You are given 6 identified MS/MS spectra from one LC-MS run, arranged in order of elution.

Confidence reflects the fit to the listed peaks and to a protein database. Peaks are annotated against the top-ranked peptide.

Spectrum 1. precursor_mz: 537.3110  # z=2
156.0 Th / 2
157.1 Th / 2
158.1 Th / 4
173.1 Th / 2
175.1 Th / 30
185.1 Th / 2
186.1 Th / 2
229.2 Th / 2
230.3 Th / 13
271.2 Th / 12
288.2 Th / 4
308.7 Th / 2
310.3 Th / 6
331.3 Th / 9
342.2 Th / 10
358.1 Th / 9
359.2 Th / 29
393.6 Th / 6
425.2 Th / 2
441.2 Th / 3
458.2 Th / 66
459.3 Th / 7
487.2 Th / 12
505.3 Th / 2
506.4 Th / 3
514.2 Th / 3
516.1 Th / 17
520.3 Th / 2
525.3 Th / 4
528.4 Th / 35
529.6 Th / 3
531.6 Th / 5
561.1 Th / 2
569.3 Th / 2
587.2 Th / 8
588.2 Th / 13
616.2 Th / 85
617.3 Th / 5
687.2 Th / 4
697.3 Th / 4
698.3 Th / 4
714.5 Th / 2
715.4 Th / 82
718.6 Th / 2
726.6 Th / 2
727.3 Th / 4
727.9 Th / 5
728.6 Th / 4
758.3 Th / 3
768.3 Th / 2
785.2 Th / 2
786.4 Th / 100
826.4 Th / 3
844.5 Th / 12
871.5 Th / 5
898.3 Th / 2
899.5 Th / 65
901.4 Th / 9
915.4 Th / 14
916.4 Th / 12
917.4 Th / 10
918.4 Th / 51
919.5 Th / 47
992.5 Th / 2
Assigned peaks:
  175.1 y1
  288.2 y2
  458.2 y4
  587.2 y5
  715.4 y6
  358.1 y6 2+
  487.2 b2
  616.2 b3
  786.4 b5
  899.5 b6
  158.1 y1-NH3
  271.2 y2-NH3
  342.2 y3-NH3
  441.2 y4-NH3
  569.3 y5-H2O
  768.3 b5-H2O
  331.3 a1
  588.2 a3
  871.5 a6
  359.2 b1 or y3
  528.4 prec-H2O 2+
  617.3 b3 M+1
First choice: [TMT6plex]-EQEVALR [99%]
Theoretical neutral mass: 1072.6080 Da | Mass error: -0.5 ppm | Share of listed intensity explained: 68%

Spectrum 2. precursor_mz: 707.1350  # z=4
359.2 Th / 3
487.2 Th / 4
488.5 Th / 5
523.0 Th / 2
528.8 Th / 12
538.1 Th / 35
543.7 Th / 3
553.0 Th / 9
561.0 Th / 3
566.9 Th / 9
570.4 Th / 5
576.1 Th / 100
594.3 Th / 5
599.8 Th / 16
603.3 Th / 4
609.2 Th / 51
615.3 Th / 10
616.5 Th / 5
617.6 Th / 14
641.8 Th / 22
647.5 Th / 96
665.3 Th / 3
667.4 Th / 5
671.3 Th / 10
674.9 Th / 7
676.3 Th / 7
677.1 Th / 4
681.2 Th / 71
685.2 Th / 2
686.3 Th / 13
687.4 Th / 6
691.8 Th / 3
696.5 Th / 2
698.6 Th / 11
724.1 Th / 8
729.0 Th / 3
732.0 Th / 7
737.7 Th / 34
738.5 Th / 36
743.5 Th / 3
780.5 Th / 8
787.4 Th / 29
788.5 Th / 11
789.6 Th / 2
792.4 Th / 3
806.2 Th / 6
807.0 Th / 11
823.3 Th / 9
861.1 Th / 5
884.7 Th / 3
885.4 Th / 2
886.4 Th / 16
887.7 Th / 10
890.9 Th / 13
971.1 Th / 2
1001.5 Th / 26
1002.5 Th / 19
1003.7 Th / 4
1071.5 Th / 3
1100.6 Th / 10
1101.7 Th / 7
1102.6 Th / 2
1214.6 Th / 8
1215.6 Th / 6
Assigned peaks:
  487.2 y4
  615.3 y5
  686.3 y6
  787.4 y7
  886.4 y8
  1001.5 y9
  1100.6 y10
  1214.6 y11
  676.3 y12 2+
  553.0 b6 2+
  681.2 b8 2+
  538.1 b10 3+
  576.1 b11 3+
  609.2 b12 3+
  647.5 b13 3+
  780.5 b17 3+
  617.6 y16 3+ or b7 2+
  737.7 b16 3+ or b9 2+
  823.3 y20 3+ or b18 3+
  687.4 y6 M+1
  788.5 y7 M+1
  1002.5 y9 M+1
  1101.7 y10 M+1
First choice: [TMT6plex]-ETGTK[TMT6plex]EEQIHNVDVTAQQIAR [99%]
Theoretical neutral mass: 2824.5085 Da | Mass error: +0.9 ppm | Share of listed intensity explained: 69%

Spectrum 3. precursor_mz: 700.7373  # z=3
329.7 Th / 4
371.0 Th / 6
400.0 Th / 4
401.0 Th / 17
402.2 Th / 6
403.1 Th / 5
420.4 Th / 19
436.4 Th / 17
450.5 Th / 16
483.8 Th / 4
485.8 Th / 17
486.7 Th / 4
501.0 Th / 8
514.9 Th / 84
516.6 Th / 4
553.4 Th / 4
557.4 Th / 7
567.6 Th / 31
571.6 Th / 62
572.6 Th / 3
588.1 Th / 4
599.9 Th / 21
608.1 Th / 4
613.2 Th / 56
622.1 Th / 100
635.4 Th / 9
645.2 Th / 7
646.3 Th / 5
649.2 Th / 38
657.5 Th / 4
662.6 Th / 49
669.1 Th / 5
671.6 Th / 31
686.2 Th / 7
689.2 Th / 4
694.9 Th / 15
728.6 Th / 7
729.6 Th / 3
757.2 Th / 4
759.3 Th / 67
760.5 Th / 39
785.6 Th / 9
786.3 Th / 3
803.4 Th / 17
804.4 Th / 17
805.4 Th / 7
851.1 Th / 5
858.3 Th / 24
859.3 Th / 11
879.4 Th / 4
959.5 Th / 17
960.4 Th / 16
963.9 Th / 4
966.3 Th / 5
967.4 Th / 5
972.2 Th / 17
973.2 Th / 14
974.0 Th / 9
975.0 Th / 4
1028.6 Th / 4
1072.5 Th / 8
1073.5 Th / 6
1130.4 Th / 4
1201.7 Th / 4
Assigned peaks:
  400.0 y4
  588.1 y6
  645.2 y7
  759.3 y9
  858.3 y10
  959.5 y11
  1072.5 y12
  1201.7 y13
  401.0 b3 2+
  450.5 b4 2+
  1028.6 b5
  514.9 b5 2+
  571.6 b6 2+
  622.1 b7 2+
  671.6 b8 2+
  728.6 b10 2+
  785.6 b12 2+
  851.1 b13 2+
  879.4 b14 2+
  662.6 b8-H2O 2+
  694.9 prec-H2O 3+
  760.5 y9 M+1
  859.3 y10 M+1
  1073.5 y12 M+1
First choice: [TMT6plex]-K[TMT6plex]VNVELTVGGGGMGPAR [99%]
Theoretical neutral mass: 2099.1927 Da | Mass error: -1.2 ppm | Share of listed intensity explained: 58%

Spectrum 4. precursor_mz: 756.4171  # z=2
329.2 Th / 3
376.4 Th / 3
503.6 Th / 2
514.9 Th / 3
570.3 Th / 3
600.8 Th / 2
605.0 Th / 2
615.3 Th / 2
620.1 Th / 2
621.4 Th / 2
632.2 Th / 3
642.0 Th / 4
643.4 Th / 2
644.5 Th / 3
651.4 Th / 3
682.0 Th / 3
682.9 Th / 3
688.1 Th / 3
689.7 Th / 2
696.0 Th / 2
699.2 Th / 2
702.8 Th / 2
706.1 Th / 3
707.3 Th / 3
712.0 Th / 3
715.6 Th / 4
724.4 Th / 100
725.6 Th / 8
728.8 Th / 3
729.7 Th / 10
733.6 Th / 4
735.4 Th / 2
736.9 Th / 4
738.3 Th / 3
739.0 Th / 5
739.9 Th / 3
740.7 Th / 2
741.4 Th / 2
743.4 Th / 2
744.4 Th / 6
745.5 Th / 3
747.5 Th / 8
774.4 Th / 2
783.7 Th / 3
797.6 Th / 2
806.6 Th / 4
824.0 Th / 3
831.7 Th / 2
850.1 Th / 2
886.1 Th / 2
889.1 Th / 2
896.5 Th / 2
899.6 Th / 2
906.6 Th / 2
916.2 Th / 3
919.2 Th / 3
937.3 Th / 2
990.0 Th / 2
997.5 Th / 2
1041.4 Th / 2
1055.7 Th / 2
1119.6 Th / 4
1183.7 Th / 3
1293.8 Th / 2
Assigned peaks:
  997.5 y8
  329.2 b1
  643.4 b3
  1119.6 b7
  615.3 a3
  747.5 prec-H2O 2+
First choice: [TMT6plex]-VWQYISLM[Oxidation]AR [90%]
Theoretical neutral mass: 1510.8169 Da | Mass error: +1.8 ppm | Share of listed intensity explained: 7%

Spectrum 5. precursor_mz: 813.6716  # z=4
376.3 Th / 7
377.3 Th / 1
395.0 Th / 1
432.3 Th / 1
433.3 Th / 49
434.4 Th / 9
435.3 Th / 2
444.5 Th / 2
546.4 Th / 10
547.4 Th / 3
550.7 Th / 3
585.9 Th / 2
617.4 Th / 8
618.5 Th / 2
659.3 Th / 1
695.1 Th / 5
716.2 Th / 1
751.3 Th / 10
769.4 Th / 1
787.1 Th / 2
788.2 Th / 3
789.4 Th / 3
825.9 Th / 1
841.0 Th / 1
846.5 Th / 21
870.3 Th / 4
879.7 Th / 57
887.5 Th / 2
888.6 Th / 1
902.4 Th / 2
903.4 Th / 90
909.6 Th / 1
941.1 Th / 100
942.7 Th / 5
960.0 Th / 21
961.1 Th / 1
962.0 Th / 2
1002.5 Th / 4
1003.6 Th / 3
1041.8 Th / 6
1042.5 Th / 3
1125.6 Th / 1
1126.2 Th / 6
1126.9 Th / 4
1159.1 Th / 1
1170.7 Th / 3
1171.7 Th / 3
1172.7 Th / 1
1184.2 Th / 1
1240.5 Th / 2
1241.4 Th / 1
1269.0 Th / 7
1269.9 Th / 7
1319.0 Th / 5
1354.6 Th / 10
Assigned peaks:
  376.3 y1
  433.3 y2
  546.4 y3
  617.4 y4
  1041.8 y16 2+
  789.4 y19 3+
  887.5 b6
  1002.5 b7
  1170.7 b9
  751.3 b12 2+
  787.1 b13 2+
  879.7 b14 2+
  377.3 y1 M+1
  434.4 y2 M+1
  547.4 y3 M+1
  618.5 y4 M+1
  888.6 b6 M+1
  1003.6 b7 M+1
  1171.7 b9 M+1
First choice: [TMT6plex]-GC[Carbamidomethyl]IVEVDPAPYAAWYEQHYGVALGK[TMT6plex] [99%]
Theoretical neutral mass: 3250.6527 Da | Mass error: +1.4 ppm | Share of listed intensity explained: 36%

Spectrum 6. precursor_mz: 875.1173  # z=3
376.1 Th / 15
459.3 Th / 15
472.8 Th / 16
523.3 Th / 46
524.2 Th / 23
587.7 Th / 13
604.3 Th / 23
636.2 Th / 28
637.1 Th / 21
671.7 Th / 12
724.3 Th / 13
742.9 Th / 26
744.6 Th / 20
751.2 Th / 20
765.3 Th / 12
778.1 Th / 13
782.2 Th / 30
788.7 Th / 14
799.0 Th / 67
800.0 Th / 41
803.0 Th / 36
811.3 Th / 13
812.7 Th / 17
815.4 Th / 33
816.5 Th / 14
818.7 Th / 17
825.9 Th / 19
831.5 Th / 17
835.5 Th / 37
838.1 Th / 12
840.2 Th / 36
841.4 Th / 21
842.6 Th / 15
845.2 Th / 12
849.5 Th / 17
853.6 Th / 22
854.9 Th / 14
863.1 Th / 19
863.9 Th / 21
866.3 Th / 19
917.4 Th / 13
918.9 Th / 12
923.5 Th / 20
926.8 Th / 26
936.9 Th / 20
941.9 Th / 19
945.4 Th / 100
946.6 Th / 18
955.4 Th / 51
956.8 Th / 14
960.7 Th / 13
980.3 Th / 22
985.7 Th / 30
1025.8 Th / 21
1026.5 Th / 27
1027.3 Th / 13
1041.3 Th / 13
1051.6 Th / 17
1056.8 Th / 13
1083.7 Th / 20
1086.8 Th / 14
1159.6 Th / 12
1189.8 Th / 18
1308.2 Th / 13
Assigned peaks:
  523.3 y2
  751.2 y4
  955.4 y6
  1026.5 y7
  840.2 y12 2+
  1041.3 y15 2+
  945.4 b6
  863.9 b13 2+
  936.9 b14 2+
  825.9 b12-H2O 2+
  985.7 b15-H2O 2+
  917.4 a6
  946.6 b6 M+1
  1027.3 y7 M+1
First choice: [TMT6plex]-LAEESWPFFNFAGFDLM[Oxidation]K[TMT6plex] [99%]
Theoretical neutral mass: 2622.3234 Da | Mass error: +2.5 ppm | Share of listed intensity explained: 30%

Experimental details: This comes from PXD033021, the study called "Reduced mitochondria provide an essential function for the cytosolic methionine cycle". Organism: Paratrimastix pyriformis. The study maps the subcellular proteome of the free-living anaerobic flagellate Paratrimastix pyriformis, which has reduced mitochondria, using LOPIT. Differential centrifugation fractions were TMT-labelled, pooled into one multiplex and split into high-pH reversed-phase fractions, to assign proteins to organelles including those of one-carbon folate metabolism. Sample conditions: material: cells; tmt channels: differential centrifugation subcellular fractions (LOPIT). Proteins were digested with trypsin. The fragmentation method was CID, and the measurements were made on Orbitrap Fusion. Fragment masses are of low resolution, good to about 0.5 m/z.